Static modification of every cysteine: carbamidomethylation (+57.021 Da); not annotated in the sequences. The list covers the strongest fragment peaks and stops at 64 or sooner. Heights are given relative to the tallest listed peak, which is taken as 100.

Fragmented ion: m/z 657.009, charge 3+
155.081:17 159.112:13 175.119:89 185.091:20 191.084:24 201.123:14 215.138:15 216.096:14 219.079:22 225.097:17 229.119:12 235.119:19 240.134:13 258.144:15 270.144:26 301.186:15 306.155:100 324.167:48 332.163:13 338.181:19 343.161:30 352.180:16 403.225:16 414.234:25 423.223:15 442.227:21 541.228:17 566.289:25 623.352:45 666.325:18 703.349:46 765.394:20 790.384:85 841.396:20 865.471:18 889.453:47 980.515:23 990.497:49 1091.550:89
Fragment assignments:
ion	m/z
y1	175.119
y3	403.225
y4	566.289
y5	703.349
y5^2	352.180
y6	790.384
y7	889.453
y8	990.497
y9	1091.550
b3	324.167
b7	666.325
b8	765.394
b3-18	306.155
a2	159.112
internal PS	185.091
internal TV	201.123
internal IT	215.138
internal SH	225.097
internal LD	229.119
internal HP	235.119
internal TGV-18	240.134
internal TGV	258.144
internal PSTG	343.161
internal PSTGV	442.227
Matches:
- SVHPSTGVITTVSHYLDR, probability 99%
Formula: C86H137N25O28
Matched intensity: 73%
Bond coverage: 11 of 17
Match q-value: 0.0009
Cleavage: one end was not made by the enzyme
Residues whose order the peaks leave open: S1-H3, P4-G7, L16-D17

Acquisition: Source organism: Homo sapiens. Sample details: material: skin, hip. Enzymatic digestion was performed using trypsin. MS instrument: LTQ Orbitrap Velos.